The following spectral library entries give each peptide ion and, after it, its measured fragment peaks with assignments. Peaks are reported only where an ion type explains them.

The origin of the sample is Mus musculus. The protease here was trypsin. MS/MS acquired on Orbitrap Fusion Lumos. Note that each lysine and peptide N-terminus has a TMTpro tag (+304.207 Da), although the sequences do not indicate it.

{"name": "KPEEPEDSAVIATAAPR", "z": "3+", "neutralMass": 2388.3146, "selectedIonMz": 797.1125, "ms2": [[158.09,62,"y1-NH3"],[175.12,103,"y1"],[255.14,211,"y2-NH3"],[272.17,112,"y2"],[305.21,325,"cleaved tag"],[326.18,52,"y3-NH3"],[342.13,55,"internal PED"],[414.25,55,"y4"],[515.29,77,"y5"],[586.33,200,"y6"],[699.41,186,"y7"],[737.52,405,"b1"],[869.52,123,"y9"],[938.54,67,"y10-H2O"],[956.55,534,"y10"],[963.61,141,"b3"],[1071.58,217,"y11"],[1092.65,313,"b4"],[1200.62,62,"y12"],[1279.66,55,"y13-H2O"],[1297.67,748,"y13"],[1426.72,154,"y14"],[1433.78,151,"b7"],[1520.81,144,"b8"],[1555.76,67,"y15"],[1591.85,233,"b9"],[1652.81,999,"y16"],[1690.91,128,"b10"]]}
Assignment confidence: very high

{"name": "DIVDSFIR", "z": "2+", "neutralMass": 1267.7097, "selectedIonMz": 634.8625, "ms2": [[112.09,53,"R-NH3 immonium"],[120.08,174,"F immonium"],[158.09,59,"y1-NH3"],[175.12,490,"y1"],[235.11,46,"internal SF"],[261.16,42,"internal FI"],[271.18,95,"y2-NH3"],[288.20,49,"y2"],[305.21,121,"cleaved tag"],[420.24,213,"b1"],[522.30,999,"y4"],[533.33,127,"b2"],[632.39,89,"b3"],[747.42,360,"b4"],[816.44,83,"b5-H2O"],[834.45,173,"b5"],[849.48,547,"y7"],[953.53,61,"a6"],[963.51,84,"b6-H2O"],[981.52,99,"b6"],[1094.60,94,"b7"]]}
Assignment confidence: very high

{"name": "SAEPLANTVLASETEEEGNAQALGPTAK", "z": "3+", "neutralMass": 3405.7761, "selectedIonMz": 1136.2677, "ms2": [[172.07,34,"internal GN"],[198.09,49,"internal NT-H2O"],[200.10,32,"internal AQ"],[213.09,26,"internal ET-H2O"],[216.10,32,"internal NT"],[231.10,31,"internal ET"],[241.08,26,"internal EE-H2O"],[243.11,30,"internal GNA"],[259.09,41,"internal EE"],[271.14,27,"internal AQA"],[305.21,93,"cleaved tag"],[313.19,30,"internal QAL"],[360.14,36,"internal ETE"],[392.25,99,"b1"],[396.22,32,"internal PLAN"],[435.29,26,"a2"],[451.32,417,"y1"],[463.28,87,"b2"],[489.18,26,"internal ETEE"],[522.36,214,"y2"],[564.33,60,"a3"],[592.32,744,"b3"],[623.40,70,"y3"],[689.38,105,"b4"],[720.46,473,"y4"],[759.47,35,"y5-H2O"],[774.47,64,"a5"],[777.48,999,"y5"],[802.46,354,"b5"],[873.50,432,"b6"],[890.56,289,"y6"],[961.60,190,"y7"],[987.54,167,"b7"],[1070.58,417,"b8-H2O"],[1072.63,45,"y8-NH3"],[1088.59,379,"b8"],[1159.66,49,"a9"],[1169.65,318,"b9-H2O"],[1187.66,252,"b9"],[1283.72,26,"b10-NH3"],[1300.74,263,"b10"],[1331.75,34,"y11"],[1371.78,169,"b11"],[1458.81,32,"b12"],[1587.85,36,"b13"]]}
Assignment confidence: very high

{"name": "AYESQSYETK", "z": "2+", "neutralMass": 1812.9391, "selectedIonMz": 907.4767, "ms2": [[136.08,65,"Y immonium"],[216.10,48,"internal SQ"],[293.11,69,"internal YE"],[305.21,518,"cleaved tag"],[348.26,338,"a1"],[376.25,999,"b1"],[380.14,49,"internal YES"],[451.32,572,"y1"],[511.32,144,"a2"],[539.31,419,"b2"],[552.37,597,"y2"],[640.36,153,"a3"],[663.40,73,"y3-H2O"],[668.36,630,"b3"],[681.41,400,"y3"],[727.39,62,"a4"],[737.38,79,"b4-H2O"],[755.39,309,"b4"],[844.47,246,"y4"],[855.45,155,"a5"],[865.44,109,"b5-H2O"],[883.45,431,"b5"],[931.50,471,"y5"],[942.49,128,"a6"],[952.47,168,"b6-H2O"],[970.48,380,"b6"],[1042.54,66,"y6-NH3"],[1059.56,140,"y6"],[1105.55,102,"a7"],[1115.53,134,"b7-H2O"],[1128.59,54,"y7-H2O"],[1133.54,189,"b7"],[1146.60,281,"y7"],[1234.59,77,"a8"],[1257.63,34,"y8-H2O"],[1262.58,399,"b8"],[1275.64,114,"y8"],[1363.64,120,"b9"],[1438.70,173,"y9"]]}
Assignment confidence: very high

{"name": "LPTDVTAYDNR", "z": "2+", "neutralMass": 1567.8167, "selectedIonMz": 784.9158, "ms2": [[112.09,21,"R-NH3 immonium"],[136.08,37,"Y immonium"],[158.09,37,"y1-NH3"],[175.12,139,"y1"],[272.14,170,"y2-NH3"],[289.16,999,"y2"],[296.12,22,"internal PTD-H2O"],[305.21,309,"cleaved tag"],[314.13,98,"internal PTD"],[387.16,36,"y3-NH3"],[390.30,416,"a1"],[404.19,45,"y3"],[413.20,69,"internal PTDV"],[418.30,803,"b1"],[514.25,37,"internal PTDVT"],[550.23,22,"y4-NH3"],[567.25,31,"y4"],[585.29,36,"internal PTDVTA"],[616.40,23,"b3"],[621.26,14,"y5-NH3"],[638.29,49,"y5"],[731.43,186,"b4"],[739.34,70,"y6"],[820.39,20,"y7-H2O"],[830.49,47,"b5"],[838.40,490,"y7"],[913.53,51,"b6-H2O"],[931.54,54,"b6"],[936.40,16,"y8-NH3"],[953.43,56,"y8"],[1002.58,32,"b7"],[1054.48,34,"y9"],[1133.52,35,"y10-H2O"],[1151.53,720,"y10"],[1280.67,49,"b9"]]}
Assignment confidence: very high

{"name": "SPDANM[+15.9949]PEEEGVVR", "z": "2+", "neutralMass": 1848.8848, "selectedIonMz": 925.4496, "ms2": [[158.09,34,"y1-NH3"],[175.12,364,"y1"],[257.16,95,"y2-NH3"],[274.19,56,"y2"],[305.21,202,"cleaved tag"],[356.14,75,"internal PEE"],[364.25,245,"a1"],[373.26,41,"y3"],[392.25,999,"b1"],[430.28,446,"y4"],[485.19,61,"internal PEEE"],[542.21,48,"internal PEEEG"],[559.32,239,"y5"],[604.33,378,"b3"],[675.36,113,"b4"],[688.36,212,"y6"],[761.41,173,"a5"],[789.41,216,"b5"],[893.45,207,"parent-CH4SO(2+)"],[896.45,35,"y8-H2O"],[936.44,85,"b6"],[997.49,101,"y9-CH4SO"],[1098.53,39,"b8-CH4SO"],[1111.53,87,"y10-CH4SO"],[1182.57,568,"y11-CH4SO"],[1246.57,47,"y11"],[1297.61,35,"y12-CH4SO"],[1394.66,249,"y13-CH4SO"],[1458.65,38,"y13"]]}
Assignment confidence: very high